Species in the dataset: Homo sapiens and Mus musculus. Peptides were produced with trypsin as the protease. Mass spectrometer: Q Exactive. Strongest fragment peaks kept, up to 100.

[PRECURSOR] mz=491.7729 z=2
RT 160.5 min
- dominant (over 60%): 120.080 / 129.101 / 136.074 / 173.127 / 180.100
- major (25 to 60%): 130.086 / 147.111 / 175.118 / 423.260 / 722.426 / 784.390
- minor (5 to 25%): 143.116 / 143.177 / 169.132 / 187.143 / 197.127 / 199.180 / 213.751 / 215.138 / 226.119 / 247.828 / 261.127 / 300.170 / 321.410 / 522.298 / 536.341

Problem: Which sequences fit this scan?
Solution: LM[Oxidation]WLYLK
How sure: 0.99

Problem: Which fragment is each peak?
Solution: y1 +K = 147.111, y3 +YL = 423.260, y4 +L = 536.341, y5 +W = 722.426, b2 +LM[Oxidation] = 261.127, y1-H2O = 129.101, y1-NH3 = 130.086, b2-CH4SO = 197.127, imm Y = 136.074

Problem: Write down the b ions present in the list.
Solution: b2.

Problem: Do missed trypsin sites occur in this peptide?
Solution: It has none.

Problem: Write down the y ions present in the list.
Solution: y1, y3, y4 and y5.

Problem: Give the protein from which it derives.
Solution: Coiled-coil domain-containing protein 127 (CCDC127, Q96BQ5, Homo sapiens), residues 233 to 239.